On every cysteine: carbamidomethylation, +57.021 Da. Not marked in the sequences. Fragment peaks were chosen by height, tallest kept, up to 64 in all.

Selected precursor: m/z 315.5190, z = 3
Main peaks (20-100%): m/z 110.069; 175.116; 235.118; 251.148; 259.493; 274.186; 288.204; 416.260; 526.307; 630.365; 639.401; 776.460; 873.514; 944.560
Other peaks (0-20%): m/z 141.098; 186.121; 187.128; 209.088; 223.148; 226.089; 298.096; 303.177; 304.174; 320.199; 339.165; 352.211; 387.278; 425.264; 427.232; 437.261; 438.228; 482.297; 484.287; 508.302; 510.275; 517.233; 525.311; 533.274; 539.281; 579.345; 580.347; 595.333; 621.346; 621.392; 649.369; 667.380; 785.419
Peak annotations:
110.069	Imm-H
175.116	y_1
235.118	int. PH
288.204	y_2
320.199	y_5(2+)
425.264	y_3
437.261	y_7(2+)
508.302	y_4-18
526.307	y_4
621.392	y_5-18
639.401	y_5
776.460	y_6
873.514	y_7
Leading candidate: APHLTHLR [firm, 99%]
Theoretical neutral mass: 943.5352 Da | Share of listed intensity explained: 46% | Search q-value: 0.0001 | Neutral mass: 943.535 Da | Order not shown by the fragments: none

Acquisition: Organism: Mus musculus. Cleavage enzyme: trypsin. Spectra from TripleTOF 5600.